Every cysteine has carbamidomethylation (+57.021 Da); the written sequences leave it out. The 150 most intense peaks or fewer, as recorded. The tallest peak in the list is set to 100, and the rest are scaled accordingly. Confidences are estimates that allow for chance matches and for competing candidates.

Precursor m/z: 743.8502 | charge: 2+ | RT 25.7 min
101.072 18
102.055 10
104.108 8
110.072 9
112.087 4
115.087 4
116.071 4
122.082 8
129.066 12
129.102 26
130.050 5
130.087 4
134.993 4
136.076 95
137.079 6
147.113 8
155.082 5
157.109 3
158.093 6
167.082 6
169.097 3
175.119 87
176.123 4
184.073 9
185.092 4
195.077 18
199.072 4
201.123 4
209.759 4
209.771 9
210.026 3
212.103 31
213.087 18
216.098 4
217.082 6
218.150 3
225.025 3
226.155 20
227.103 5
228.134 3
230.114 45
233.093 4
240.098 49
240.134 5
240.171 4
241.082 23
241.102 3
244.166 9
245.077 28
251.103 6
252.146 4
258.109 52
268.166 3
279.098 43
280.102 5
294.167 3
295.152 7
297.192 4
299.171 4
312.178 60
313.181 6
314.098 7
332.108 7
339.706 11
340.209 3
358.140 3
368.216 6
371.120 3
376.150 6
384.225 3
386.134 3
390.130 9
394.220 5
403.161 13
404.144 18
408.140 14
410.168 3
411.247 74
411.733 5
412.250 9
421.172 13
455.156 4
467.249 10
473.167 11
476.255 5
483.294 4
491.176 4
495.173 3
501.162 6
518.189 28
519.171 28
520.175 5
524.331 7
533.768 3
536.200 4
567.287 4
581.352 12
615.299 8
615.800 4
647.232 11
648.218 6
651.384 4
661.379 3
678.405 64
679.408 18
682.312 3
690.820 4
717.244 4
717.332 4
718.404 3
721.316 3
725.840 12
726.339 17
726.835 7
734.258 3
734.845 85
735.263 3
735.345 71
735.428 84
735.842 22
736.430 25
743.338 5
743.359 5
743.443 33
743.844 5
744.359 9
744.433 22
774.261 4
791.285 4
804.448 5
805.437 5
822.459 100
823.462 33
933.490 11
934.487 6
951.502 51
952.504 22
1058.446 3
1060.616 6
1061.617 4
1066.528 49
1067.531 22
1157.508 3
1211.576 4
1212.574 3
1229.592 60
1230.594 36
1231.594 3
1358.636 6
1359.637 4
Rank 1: QEYDESGPGIVHR - 99%
Formula: C63H95N19O23 | Precursor mass error: +0.7 ppm | Intensity explained: 80% | Backbone bonds with an ion: 12 of 12 | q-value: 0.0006 | Neutral mass: 1485.686 Da
Annotation: 175.119 y1 +R | 312.178 y2 +H | 411.247 y3 +V | 524.331 y4 +I | 581.352 y5 +G | 678.405 y6 +P | 339.706 y6^2+ | 735.428 y7 +G | 368.216 y7^2+ | 822.459 y8 +S | 411.733 y8^2+ | 951.502 y9 +E | 476.255 y9^2+ | 1066.528 y10 +D | 533.768 y10^2+ | 1229.592 y11 +Y | 615.299 y11^2+ | 1358.636 y12 +E | 258.109 b2 +QE | 421.172 b3 +Y | 536.200 b4 +D | 157.109 y1-H2O | 158.093 y1-NH3 | 294.167 y2-H2O | 295.152 y2-NH3 | 394.220 y3-NH3 | 661.379 y6-NH3 | 718.404 y7-NH3 | 804.448 y8-H2O | 805.437 y8-NH3 | 933.490 y9-H2O | 467.249 y9-H2O^2+ | 1211.576 y11-H2O | 240.098 b2-H2O | 241.082 b2-NH3 | 403.161 b3-H2O | 404.144 b3-NH3 | 518.189 b4-H2O | 519.171 b4-NH3 | 647.232 b5-H2O | 648.218 b5-NH3 | 734.258 b6-H2O | 791.285 b7-H2O | 1058.446 b10-H2O | 1157.508 b11-H2O | 101.072 a1 | 230.114 a2 | 734.845 parent-H2O^2+ | 155.082 internal GP | 199.072 internal ES-H2O | 212.103 internal GPG | 217.082 internal ES | 245.077 internal DE | 251.103 internal YD-CO | 268.166 internal PGI | 279.098 internal YD | 314.098 internal DES-H2O | 332.108 internal DES | 390.130 internal EYD-H2O | 408.140 internal EYD | 495.173 internal YDES | 102.055 Imm-E | 110.072 Imm-H | 112.087 Imm-R-NH3 | 136.076 Imm-Y | 137.079 Imm-Y M+1 | 176.123 y1 M+1 | 280.102 internal YD M+1 | 313.181 y2 M+1 | 340.209 y6^2+ M+1 | 412.250 y3 M+1 | 520.175 b4-NH3 M+1 | 615.800 y11^2+ M+1 | 679.408 y6 M+1 | 735.263 b6-H2O M+1 | 735.345 parent-H2O^2+ M+1 | 735.842 parent-H2O^2+ M+2 | 736.430 y7 M+1 | 823.462 y8 M+1 | 934.487 y9-H2O M+1 | 952.504 y9 M+1 | 1067.531 y10 M+1 | 1212.574 y11-H2O M+1 | 1230.594 y11 M+1 | 1231.594 y11 M+2 | 1359.637 y12 M+1

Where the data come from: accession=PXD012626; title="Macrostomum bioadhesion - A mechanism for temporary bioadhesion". Source organism: Macrostomum lignano. Recorded for this sample: strain: DV1. Digestion was done with trypsin. Measured on Q Exactive (HCD).